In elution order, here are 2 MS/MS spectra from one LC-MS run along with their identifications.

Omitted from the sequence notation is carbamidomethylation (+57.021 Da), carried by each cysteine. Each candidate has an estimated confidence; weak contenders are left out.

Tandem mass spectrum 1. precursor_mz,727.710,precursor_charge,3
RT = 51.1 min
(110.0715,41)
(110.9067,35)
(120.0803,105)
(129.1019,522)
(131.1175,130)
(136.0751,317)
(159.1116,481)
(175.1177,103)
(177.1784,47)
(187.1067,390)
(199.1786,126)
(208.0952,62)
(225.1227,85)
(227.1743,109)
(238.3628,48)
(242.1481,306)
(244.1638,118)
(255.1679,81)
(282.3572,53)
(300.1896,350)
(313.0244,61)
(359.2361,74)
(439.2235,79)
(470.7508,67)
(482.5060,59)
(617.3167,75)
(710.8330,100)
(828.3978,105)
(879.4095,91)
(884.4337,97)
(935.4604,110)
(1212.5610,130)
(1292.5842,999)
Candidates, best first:
* SVLLLAYKPMEGNFEEIAR as its M+1 isotope, probability 90%
Matched peaks:
120.08	immonium F
136.08	immonium Y
159.11	a2
175.12	y1
187.11	b2
199.18	internal LL-28
227.17	internal LL
300.19	b3
359.24	y3
617.32	y5
884.43	y15^2
1292.58	y11

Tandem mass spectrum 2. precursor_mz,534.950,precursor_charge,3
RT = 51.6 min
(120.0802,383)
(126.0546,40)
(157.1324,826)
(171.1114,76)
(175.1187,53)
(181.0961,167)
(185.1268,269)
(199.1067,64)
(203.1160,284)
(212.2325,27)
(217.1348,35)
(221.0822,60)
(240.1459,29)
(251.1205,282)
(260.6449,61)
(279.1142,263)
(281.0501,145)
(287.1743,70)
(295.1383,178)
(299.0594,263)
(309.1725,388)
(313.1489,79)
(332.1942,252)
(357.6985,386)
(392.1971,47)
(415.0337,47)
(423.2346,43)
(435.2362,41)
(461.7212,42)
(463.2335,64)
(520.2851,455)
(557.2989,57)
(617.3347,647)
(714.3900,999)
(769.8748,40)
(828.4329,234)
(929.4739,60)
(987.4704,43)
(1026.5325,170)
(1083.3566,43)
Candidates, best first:
* AIFMIPTNPPPTFR as its M+1 isotope, probability 90%
Matched peaks:
120.08	immonium F
157.13	a2
171.11	internal PT-28
175.12	y1
181.10	internal PT-18
185.13	b2
199.11	internal PT
203.12	y3-18^2
251.12	internal FM-28
260.64	y4^2
279.11	internal FM
295.14	internal PTN-18
309.17	y5^2
313.15	internal PTN
332.19	b3
357.70	y6^2
392.20	internal IFM
423.23	y3
463.23	b4
520.29	y4
617.33	y5
714.39	y6
828.43	y7
929.47	y8
1026.53	y9

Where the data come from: The sample was taken from Homo sapiens. Protein cleavage by trypsin. Dissociation method: HCD.